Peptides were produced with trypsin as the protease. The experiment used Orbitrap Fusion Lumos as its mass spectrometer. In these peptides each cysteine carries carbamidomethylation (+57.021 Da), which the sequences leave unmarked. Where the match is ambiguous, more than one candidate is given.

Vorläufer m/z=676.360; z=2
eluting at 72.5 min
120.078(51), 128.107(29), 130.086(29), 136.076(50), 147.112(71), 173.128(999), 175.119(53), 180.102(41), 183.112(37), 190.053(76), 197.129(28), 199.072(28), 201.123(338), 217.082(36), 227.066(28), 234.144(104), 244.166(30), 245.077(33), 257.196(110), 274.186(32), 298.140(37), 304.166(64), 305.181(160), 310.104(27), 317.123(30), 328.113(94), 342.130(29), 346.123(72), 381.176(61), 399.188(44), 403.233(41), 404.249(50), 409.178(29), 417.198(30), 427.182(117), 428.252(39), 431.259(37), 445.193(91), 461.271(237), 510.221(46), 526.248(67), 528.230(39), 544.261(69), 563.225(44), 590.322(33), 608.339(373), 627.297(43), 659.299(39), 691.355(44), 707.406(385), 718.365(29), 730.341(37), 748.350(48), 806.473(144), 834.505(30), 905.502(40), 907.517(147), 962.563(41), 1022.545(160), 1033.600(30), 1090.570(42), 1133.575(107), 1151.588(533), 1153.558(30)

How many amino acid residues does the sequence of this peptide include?
13 residues.

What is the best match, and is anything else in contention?
TVEDTVVFGVASK
Estimated confidence: 0.99

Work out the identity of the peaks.
120.078 immonium F, 130.086 y1-NH3, 147.112 y1, 173.128 a2, 183.112 b2-H2O, 199.072 internal-DT-H2O, 201.123 b2, 217.082 internal-DT, 227.066 internal-ED-H2O, 234.144 y2, 245.077 internal-ED, 304.166 internal-VFG, 305.181 y3, 328.113 internal-EDT-H2O, 346.123 internal-EDT, 403.233 internal-VVFG, 404.249 y4, 417.198 a4, 427.182 b4-H2O, 445.193 b4, 461.271 y5, 528.230 b5-H2O, 590.322 y6-H2O, 608.339 y6, 627.297 b6-H2O, 707.406 y7, 806.473 y8, 907.517 y9, 1022.545 y10, 1133.575 y11-H2O, 1151.588 y11

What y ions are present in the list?
y1, y2, y3, y4, y5, y6, y7, y8, y9, y10 and y11.

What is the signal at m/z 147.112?
The ion at m/z 147.112 is y1, corresponding to the last residue (K), charge 1+.

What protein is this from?
Enoyl reductase (ER) domain-containing protein (g.38487, A0A1B6H4T7, Cuerna arida), residues 49 to 61.

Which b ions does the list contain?
b2 and b4.